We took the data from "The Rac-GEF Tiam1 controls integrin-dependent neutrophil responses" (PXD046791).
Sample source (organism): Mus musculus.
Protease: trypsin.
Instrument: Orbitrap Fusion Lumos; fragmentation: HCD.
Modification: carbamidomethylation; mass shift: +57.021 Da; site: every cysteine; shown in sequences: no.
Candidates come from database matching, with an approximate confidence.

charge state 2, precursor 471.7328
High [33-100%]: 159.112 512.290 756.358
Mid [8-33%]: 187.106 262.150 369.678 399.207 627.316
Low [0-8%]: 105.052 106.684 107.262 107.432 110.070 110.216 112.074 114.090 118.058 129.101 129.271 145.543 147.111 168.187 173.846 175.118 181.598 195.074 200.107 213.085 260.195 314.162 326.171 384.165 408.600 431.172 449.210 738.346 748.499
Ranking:
1) SVEDIHSR: confident
Molecular formula: C38H63N13O15
Calculated monoisotopic mass: 941.4567 Da
From protein: Leukocyte elastase inhibitor A (Serpinb1a, Q9D154)
Position in protein: 62-69
Fragment annotation:
- a2, 159.112
- y6, 756.358
- y4, 512.290
- y5, 627.316
- y3, 399.207
- b2, 187.106
- y2, 262.150
- y6-H2O 2+, 369.678
- y6-H2O, 738.346
- y1, 175.118
- y5 2+, 314.162
- b4, 431.172
- immonium H, 110.070